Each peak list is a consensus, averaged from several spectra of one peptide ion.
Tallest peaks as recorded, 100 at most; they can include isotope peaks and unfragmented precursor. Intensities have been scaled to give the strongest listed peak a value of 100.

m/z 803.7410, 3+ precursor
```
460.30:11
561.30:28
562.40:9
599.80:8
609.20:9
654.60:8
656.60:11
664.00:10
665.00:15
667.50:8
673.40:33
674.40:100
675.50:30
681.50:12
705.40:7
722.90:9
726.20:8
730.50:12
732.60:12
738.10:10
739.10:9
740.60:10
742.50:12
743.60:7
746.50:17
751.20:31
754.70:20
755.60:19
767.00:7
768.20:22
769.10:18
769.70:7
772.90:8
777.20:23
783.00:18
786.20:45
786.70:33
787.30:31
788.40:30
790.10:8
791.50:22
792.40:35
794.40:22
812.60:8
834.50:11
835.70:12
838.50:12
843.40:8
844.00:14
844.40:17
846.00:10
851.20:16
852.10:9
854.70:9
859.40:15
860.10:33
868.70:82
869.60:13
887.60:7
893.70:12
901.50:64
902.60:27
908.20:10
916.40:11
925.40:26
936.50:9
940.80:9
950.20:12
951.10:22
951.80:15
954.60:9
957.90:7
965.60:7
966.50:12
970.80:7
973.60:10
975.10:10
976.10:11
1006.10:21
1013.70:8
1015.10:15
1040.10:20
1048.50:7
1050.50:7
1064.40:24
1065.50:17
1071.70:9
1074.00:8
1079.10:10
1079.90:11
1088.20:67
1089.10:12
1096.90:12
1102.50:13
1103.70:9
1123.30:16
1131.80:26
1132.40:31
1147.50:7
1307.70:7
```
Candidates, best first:
#1 FSFQNVHLENEYNILTEIAK: 0.99
PTMs: none | Molecular formula: C110H165N27O34 | Matched intensity: 36% | Protein match: Peroxide stress-activated histidine kinase mak3 (mak3, O74539) | Residues: 56-75 | Residues the ladder does not order: F1-S2, F3-N5, H7-E9, N10-E11, N13-I14, I18-A19
Peaks accounted for: [(460.30, "y4"), (561.30, "y5"), (562.40, "y5 13C"), (599.80, "b10-H2O^2"), (673.40, "b11^2"), (674.40, "y6"), (675.50, "y6 13C"), (754.70, "b12^2 or y19^3"), (844.00, "y14^2"), (868.70, "b14^2"), (893.70, "y15^2"), (901.50, "y8"), (902.60, "y8 13C"), (1040.10, "b17^2"), (1064.40, "y9"), (1065.50, "y9 13C"), (1088.20, "y18^2"), (1102.50, "b9"), (1103.70, "b9 13C"), (1132.40, "b19^2"), (1307.70, "y11")]

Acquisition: The material is from Schizosaccharomyces pombe. Fragmented by CID. Fragment tolerance: 0.5 m/z.